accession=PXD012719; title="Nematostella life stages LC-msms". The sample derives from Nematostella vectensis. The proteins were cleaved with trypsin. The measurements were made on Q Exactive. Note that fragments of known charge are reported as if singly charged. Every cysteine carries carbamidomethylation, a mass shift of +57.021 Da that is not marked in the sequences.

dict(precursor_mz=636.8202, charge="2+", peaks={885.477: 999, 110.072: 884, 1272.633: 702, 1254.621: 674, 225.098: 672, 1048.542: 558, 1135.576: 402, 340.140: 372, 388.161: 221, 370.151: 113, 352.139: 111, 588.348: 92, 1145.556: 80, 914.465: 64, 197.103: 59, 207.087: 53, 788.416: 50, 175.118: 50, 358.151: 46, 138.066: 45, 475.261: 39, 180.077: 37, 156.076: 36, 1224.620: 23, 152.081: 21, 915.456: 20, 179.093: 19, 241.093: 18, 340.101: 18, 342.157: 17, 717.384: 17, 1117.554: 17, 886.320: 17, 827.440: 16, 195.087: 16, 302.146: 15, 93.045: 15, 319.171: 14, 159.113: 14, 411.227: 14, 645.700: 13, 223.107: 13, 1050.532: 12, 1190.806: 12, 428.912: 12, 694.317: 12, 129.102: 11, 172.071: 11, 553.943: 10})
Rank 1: HSYPAEIGVGSR [confident]
Modifications: none | Formula: C55H85N17O18 | Theoretical neutral mass: 1271.6258 Da | Precursor mass error: -0.0 ppm | Bond coverage: 8 of 11
Fragment ions:
175.12 → y1
319.17 → y3
475.26 → y5
588.35 → y6
717.38 → y7
885.48 → y9
1048.54 → y10
1135.58 → y11
225.10 → b2
388.16 → b3
302.15 → y3-17
1117.55 → y11-18
207.09 → b2-18
370.15 → b3-18
197.10 → a2
1272.63 → parent
110.07 → imm H